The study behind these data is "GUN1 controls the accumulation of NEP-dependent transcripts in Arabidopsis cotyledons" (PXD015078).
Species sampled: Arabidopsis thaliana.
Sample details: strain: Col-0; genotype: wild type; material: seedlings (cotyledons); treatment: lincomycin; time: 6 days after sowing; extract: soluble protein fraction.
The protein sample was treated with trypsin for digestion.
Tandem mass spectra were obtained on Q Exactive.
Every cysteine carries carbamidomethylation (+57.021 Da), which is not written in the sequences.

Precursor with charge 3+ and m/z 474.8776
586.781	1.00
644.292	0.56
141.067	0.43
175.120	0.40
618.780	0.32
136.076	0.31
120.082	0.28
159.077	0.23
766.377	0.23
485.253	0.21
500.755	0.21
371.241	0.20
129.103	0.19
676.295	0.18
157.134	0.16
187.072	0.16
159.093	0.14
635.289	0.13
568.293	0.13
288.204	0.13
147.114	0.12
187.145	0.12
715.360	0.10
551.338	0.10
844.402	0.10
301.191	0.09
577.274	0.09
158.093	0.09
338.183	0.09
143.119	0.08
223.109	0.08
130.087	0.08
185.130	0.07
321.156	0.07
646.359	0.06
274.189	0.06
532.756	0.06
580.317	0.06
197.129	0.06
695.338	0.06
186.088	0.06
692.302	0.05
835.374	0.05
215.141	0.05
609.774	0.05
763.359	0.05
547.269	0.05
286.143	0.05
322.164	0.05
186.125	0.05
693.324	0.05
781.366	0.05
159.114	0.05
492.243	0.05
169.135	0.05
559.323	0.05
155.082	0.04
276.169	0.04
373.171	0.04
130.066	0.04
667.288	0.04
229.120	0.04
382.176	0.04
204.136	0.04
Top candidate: ADGDREFM[+15.9949]FYR, 99%
Mods: oxidation on M8
Molecular formula: C62H87N17O20S
Mass error: +5.3 ppm
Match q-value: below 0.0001
Source protein: Probable fructokinase-1 (At2g31390, Q9SID0)
Protein's organism: Arabidopsis thaliana
Interpreted peaks: y1 (175.120) | y2 (338.183) | y3 (485.253) | y7(2+) (532.756) | y9(2+) (618.780) | y10(2+) (676.295) | b2 (187.072) | y1-NH3 (158.093) | y2-NH3 (321.156) | y4-CH4SO (568.293) | y5-CH4SO (715.360) | y6-CH4SO (844.402) | y7-CH4SO(2+) (500.755) | y9-CH4SO(2+) (586.781) | y9-H2O(2+) (609.774) | y10-CH4SO(2+) (644.292) | y10-H2O(2+) (667.288) | a2 (159.077) | imm. F (120.082) | imm. Y (136.076)